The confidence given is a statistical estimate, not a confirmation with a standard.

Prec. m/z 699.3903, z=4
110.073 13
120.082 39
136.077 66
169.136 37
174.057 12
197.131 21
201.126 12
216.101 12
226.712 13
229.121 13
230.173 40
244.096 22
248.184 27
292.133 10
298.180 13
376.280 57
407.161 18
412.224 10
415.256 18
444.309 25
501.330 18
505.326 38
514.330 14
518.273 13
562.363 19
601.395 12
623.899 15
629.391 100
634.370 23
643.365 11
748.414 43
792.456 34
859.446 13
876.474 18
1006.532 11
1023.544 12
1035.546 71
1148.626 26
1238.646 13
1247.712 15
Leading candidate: (+229.16)-TIGQYQDLVIPVTNFQNEEK(+229.16)
Confidence in the match: confident
Formula: C120[13C]8H202N28[15N]2O39
Observed mass: 2793.532 Da
Marked peaks: 120.082 is imm(F), 136.077 is imm(Y), 169.136 is int PV-CO, 197.131 is int PV, 201.126 is int VT, 216.101 is int TN, 229.121 is int DL, 230.173 is cleaved tag, 244.096 is int QD, 292.133 is int QY, 298.180 is int PVT, 376.280 is y1, 407.161 is int YQD, 412.224 is int PVTN, 444.309 is b2, 501.330 is b3, 505.326 is y2, 601.395 is a4, 629.391 is b4, 634.370 is y3, 748.414 is y4, 792.456 is b5, 859.446 is y5-NH3, 876.474 is y5, 1023.544 is y6, 1035.546 is b7, 1148.626 is b8, 1238.646 is y8

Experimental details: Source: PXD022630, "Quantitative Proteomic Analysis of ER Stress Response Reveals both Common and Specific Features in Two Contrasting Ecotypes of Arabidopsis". The sample was sourced from Arabidopsis thaliana. The sample: material: whole seedlings. The proteins were cleaved with trypsin. Spectra were acquired by HCD fragmentation; the instrument was Q Exactive.